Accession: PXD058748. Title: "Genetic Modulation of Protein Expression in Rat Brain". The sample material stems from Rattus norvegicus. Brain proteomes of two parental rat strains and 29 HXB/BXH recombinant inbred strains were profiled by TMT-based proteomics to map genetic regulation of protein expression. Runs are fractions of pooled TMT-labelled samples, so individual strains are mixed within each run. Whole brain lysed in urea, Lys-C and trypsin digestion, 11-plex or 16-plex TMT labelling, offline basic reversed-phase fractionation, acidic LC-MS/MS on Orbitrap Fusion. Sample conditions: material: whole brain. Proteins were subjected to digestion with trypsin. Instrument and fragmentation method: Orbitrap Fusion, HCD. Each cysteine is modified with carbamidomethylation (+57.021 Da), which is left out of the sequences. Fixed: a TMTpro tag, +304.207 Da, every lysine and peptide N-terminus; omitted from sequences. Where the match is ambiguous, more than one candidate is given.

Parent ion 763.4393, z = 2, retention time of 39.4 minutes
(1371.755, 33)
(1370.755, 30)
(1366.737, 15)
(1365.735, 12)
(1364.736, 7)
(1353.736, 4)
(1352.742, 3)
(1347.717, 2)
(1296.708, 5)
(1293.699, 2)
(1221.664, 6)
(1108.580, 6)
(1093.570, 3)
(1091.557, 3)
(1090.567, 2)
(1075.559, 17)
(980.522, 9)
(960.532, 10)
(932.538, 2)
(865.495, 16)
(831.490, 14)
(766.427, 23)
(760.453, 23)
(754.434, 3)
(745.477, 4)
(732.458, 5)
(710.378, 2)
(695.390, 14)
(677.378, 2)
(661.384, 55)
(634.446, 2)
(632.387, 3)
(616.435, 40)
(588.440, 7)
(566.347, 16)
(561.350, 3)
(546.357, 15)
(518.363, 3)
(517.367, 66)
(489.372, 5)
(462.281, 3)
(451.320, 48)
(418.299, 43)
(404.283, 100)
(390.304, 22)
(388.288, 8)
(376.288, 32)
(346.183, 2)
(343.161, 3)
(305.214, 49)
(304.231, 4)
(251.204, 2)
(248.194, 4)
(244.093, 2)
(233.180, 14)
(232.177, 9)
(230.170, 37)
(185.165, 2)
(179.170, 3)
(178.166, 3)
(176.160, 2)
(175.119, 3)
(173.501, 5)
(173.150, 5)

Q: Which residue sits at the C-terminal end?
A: Lysine, i.e. K.

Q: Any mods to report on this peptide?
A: Negative.

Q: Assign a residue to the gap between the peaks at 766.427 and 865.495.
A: Here the gap is 99.068, a match for valine (V) with its residue mass of 99.068.

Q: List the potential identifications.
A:
1. LQDVAEDK (prob. 99%)

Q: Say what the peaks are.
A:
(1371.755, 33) [?]
(1370.755, 30) [?]
(1366.737, 15) [?]
(1365.735, 12) [?]
(1364.736, 7) [?]
(1353.736, 4) [?]
(1352.742, 3) [?]
(1347.717, 2) [?]
(1296.708, 5) [?]
(1293.699, 2) [?]
(1221.664, 6) [?]
(1108.580, 6) [y7]
(1093.570, 3) [?]
(1091.557, 3) [y7-NH3]
(1090.567, 2) [y7-H2O]
(1075.559, 17) [b7]
(980.522, 9) [y6]
(960.532, 10) [b6]
(932.538, 2) [a6]
(865.495, 16) [y5]
(831.490, 14) [b5]
(766.427, 23) [y4]
(760.453, 23) [b4]
(754.434, 3) [precursor-H2O++]
(745.477, 4) [?]
(732.458, 5) [a4]
(710.378, 2) [?]
(695.390, 14) [y3]
(677.378, 2) [y3-H2O]
(661.384, 55) [b3]
(634.446, 2) [?]
(632.387, 3) [?]
(616.435, 40) [?]
(588.440, 7) [?]
(566.347, 16) [y2]
(561.350, 3) [?]
(546.357, 15) [b2]
(518.363, 3) [a2]
(517.367, 66) [?]
(489.372, 5) [?]
(462.281, 3) [?]
(451.320, 48) [y1]
(418.299, 43) [b1]
(404.283, 100) [?]
(390.304, 22) [a1]
(388.288, 8) [?]
(376.288, 32) [?]
(346.183, 2) [?]
(343.161, 3) [QDV internal]
(305.214, 49) [intact tag]
(304.231, 4) [?]
(251.204, 2) [?]
(248.194, 4) [?]
(244.093, 2) [?]
(233.180, 14) [?]
(232.177, 9) [?]
(230.170, 37) [?]
(185.165, 2) [?]
(179.170, 3) [?]
(178.166, 3) [?]
(176.160, 2) [?]
(175.119, 3) [?]
(173.501, 5) [?]
(173.150, 5) [?]

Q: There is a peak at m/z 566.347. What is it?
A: m/z 566.347 represents y2, namely the last 2 residues (DK), charge 1+.

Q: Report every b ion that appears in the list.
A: b1, b2, b3, b4, b5, b6 and b7.

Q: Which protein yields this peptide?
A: Na(+)/dicarboxylate cotransporter 3 (Slc13a3, Q9Z0Z5), residues 314 to 321.